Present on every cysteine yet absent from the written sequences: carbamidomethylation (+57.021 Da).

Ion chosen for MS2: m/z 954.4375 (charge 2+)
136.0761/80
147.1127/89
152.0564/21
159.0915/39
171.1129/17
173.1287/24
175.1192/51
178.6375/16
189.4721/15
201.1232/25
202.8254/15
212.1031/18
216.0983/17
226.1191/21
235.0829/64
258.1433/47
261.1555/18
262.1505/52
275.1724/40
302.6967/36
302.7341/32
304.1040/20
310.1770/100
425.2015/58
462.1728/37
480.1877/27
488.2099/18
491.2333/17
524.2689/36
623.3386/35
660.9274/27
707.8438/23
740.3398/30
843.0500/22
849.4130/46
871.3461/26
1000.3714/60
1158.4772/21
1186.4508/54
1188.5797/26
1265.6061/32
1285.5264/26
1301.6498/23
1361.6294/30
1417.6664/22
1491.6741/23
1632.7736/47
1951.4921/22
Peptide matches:
#1 HN(-17.03)SGTYNNEWVVVDYK (prob. 0.75)
#2 something else (prob. 0.25)
Neutral mass: 1906.860 Da
Peak identities:
136.0761/80 <immonium Y>
147.1127/89 <y1+>
152.0564/21 <unknown>
159.0915/39 <immonium W>
171.1129/17 <unknown>
173.1287/24 <unknown>
175.1192/51 <unknown>
178.6375/16 <unknown>
189.4721/15 <unknown>
201.1232/25 <unknown>
202.8254/15 <unknown>
212.1031/18 <unknown>
216.0983/17 <unknown>
226.1191/21 <unknown>
235.0829/64 <b2+>
258.1433/47 <unknown>
261.1555/18 <unknown>
262.1505/52 <unknown>
275.1724/40 <unknown>
302.6967/36 <unknown>
302.7341/32 <unknown>
304.1040/20 <b3-H2O+>
310.1770/100 <y2+>
425.2015/58 <y3+>
462.1728/37 <b5-H2O+>
480.1877/27 <b5+>
488.2099/18 <unknown>
491.2333/17 <unknown>
524.2689/36 <y4+>
623.3386/35 <y5+>
660.9274/27 <unknown>
707.8438/23 <unknown>
740.3398/30 <unknown>
843.0500/22 <unknown>
849.4130/46 <unknown>
871.3461/26 <b8+>
1000.3714/60 <b9+>
1158.4772/21 <unknown>
1186.4508/54 <b10+>
1188.5797/26 <unknown>
1265.6061/32 <y10+>
1285.5264/26 <b11+>
1301.6498/23 <unknown>
1361.6294/30 <unknown>
1417.6664/22 <unknown>
1491.6741/23 <unknown>
1632.7736/47 <unknown>
1951.4921/22 <unknown>

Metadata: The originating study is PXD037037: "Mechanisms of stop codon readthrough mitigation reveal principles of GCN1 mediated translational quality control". Organisms in this study: Caenorhabditis elegans and Homo sapiens. Protein cleavage by trypsin. MS/MS on Q Exactive HF, fragmentation by HCD.